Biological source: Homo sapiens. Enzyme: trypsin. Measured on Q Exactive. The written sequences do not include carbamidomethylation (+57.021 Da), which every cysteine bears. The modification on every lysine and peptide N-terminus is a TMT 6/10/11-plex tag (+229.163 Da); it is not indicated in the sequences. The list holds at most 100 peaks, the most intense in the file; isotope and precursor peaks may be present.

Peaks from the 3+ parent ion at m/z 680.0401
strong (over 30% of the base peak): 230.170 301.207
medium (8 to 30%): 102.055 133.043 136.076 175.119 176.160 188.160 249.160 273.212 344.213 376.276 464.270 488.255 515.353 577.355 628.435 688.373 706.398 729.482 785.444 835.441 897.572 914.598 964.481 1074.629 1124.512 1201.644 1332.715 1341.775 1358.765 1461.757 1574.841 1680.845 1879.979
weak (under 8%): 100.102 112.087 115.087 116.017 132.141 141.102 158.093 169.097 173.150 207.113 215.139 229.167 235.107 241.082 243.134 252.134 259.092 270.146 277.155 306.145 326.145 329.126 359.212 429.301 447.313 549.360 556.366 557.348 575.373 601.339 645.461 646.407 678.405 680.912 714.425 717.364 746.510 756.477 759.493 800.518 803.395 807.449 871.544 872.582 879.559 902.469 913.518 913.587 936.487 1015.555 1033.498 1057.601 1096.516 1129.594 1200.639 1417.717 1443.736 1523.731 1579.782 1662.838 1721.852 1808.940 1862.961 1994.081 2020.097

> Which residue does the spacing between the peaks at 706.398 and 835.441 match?
With a residue mass of 129.043, glutamate (E) matches the gap of 129.043.

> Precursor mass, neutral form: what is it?
Neutral mass = 3 × (m/z − 1.00728) = 2037.098 Da.

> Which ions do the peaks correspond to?
mz,ion
376.276,y1 +K
645.461,y3 +LR
746.510,y4 +T
914.598,y6 +PA
1074.629,y7 +C
1332.715,y9 +EE
1461.757,y10 +E
1574.841,y11 +L
301.207,b1 +A
464.270,b2 +Y
577.355,b3 +L
706.398,b4 +E
835.441,b5 +E
964.481,b6 +E
1124.512,b7 +C
1662.838,b12
515.353,y2-NH3
628.435,y3-NH3
729.482,y4-NH3
800.518,y5-NH3
897.572,y6-NH3
1057.601,y7-NH3
1443.736,y10-H2O
273.212,a1
549.360,a3
678.405,a4
807.449,a5
936.487,a6
1096.516,a7
141.102,internal-PA-CO
169.097,internal-PA
215.139,internal-TL
241.082,internal-EE-H2O
243.134,internal-LE
249.160,internal-YL-CO
252.134,internal-PAT-H2O
259.092,internal-EE
270.146,internal-PAT
277.155,internal-YL
329.126,internal-CPA
102.055,immonium E
112.087,immonium R-NH3
133.043,immonium C(cam)
136.076,immonium Y
230.170,cleaved tag

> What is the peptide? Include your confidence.
AYLEEECPATLRK [99%]

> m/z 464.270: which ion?
The ion b2 gives the peak at m/z 464.270; it corresponds to the first 2 residues (AY), charge 1+.

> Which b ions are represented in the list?
b1, b2, b3, b4, b5, b6, b7 and b12.